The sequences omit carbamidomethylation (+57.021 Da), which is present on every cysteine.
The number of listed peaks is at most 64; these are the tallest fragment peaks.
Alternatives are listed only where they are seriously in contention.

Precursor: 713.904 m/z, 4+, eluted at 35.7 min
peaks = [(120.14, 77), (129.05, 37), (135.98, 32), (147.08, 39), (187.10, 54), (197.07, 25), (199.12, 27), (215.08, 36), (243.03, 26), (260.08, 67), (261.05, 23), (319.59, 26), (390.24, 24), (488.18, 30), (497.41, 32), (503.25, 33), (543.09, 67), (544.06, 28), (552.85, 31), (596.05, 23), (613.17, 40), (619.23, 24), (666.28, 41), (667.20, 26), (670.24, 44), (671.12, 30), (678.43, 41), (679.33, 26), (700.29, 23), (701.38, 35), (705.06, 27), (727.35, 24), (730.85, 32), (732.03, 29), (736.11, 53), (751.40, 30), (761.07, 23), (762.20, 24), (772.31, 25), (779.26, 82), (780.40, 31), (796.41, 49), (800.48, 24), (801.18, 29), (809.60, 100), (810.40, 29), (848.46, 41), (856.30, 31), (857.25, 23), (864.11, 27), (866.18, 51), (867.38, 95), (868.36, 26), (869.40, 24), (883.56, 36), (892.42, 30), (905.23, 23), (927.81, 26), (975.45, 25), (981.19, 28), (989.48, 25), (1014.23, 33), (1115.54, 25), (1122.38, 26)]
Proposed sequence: TLSHNLLITELFNQLTFPVKPADLK - very strong
Modified residues: none
Formula: C133H214N32O37
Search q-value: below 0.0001
Taxon: Drosophila melanogaster
Stretches of unproven order: T1-L2, S3-L6, N13-L15, P18-K20, P21-D23
Fragment annotation: 120.14 = F immonium, 129.05 = y1-H2O, 147.08 = y1, 187.10 = a2, 197.07 = b2-H2O, 215.08 = b2, 243.03 = y2-NH3, 260.08 = y2, 390.24 = b7²⁺, 497.41 = b9²⁺, 543.09 = y5, 544.06 = y5 13C, 666.28 = b6, 736.11 = y13²⁺, 762.20 = b7-NH3, 779.26 = b7, 780.40 = b7 13C, 800.48 = y14-H2O²⁺, 809.60 = y14²⁺, 866.18 = y15²⁺, 867.38 = y8, 868.36 = y8 13C, 892.42 = b8, 975.45 = b9-H2O, 981.19 = y17²⁺, 1014.23 = y9, 1115.54 = y10, 1122.38 = b10

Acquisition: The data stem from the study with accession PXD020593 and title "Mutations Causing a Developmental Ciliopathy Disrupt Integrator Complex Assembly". The study's record names Drosophila melanogaster and Homo sapiens. Experimental condition: strain: S2. The sample was digested using trypsin. MS instrument: Orbitrap Fusion. MS2 resolution: low (0.5 m/z tolerance).